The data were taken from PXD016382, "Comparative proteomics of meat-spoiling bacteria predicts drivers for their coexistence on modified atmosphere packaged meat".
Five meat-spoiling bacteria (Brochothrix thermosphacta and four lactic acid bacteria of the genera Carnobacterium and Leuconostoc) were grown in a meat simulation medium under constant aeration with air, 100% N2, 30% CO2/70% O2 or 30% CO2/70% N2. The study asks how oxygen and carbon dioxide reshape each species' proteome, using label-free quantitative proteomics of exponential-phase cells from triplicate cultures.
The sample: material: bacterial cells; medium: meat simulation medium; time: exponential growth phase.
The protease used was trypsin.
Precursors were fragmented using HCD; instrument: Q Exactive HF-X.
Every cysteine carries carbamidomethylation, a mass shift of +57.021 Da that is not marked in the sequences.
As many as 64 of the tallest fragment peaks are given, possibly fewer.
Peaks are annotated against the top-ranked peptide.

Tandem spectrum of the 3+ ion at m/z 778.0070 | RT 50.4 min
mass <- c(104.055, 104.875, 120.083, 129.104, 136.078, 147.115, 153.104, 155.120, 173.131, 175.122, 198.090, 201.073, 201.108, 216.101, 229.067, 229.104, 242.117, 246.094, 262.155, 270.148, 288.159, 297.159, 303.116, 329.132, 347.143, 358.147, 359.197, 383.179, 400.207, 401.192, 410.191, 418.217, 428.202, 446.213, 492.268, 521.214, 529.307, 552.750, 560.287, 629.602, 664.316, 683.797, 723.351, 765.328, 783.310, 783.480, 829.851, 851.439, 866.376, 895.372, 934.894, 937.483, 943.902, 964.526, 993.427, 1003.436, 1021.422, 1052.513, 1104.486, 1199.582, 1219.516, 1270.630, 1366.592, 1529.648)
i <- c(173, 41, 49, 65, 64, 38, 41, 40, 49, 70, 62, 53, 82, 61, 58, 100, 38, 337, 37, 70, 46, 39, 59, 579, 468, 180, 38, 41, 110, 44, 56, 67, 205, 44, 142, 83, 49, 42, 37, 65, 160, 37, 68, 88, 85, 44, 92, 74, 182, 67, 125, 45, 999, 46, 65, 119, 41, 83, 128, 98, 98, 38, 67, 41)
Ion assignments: 175.12 [y1], 262.16 [y2], 492.27 [y4], 664.32 [y6], 866.38 [y8], 1003.44 [y9], 1104.49 [y10], 552.75 [y10++], 1219.52 [y11], 1366.59 [y12], 683.80 [y12++], 1529.65 [y13], 765.33 [y13++], 829.85 [y14++], 895.37 [y15++], 943.90 [y16++], 993.43 [y17++], 246.09 [b2], 347.14 [b3], 446.21 [b4], 934.89 [y16-H2O++], 229.07 [b2-NH3], 329.13 [b3-H2O], 428.20 [b4-H2O], 418.22 [a4], 198.09 [int(NT-H2O)], 201.11 [int(PM-CO)], 216.10 [int(NT)], 229.10 [int(PM)], 358.15 [int(PME)], 521.21 [int(PMEY)], 783.31 [int(PMEYFD)], 104.06 [immonium M], 120.08 [immonium F], 136.08 [immonium Y]
Sequence: MNTVPMEYFDTHSN(+0.98)GDVMSR - 98%
PTMs: deamidation on N14 | Formula: C97H146N26O35S3 | Calculated mass: 2330.9606 Da | Error: +16.5 ppm | Source protein: ABC transporter ATP-binding protein (RAK27_01380, A0AAW9JUH4) | Location: 151-170 | Species: Carnobacterium maltaromaticum | Observed mass: 2330.999 Da | Order not shown by the fragments: M1-N2, S13-N14, G15-D16, V17-M18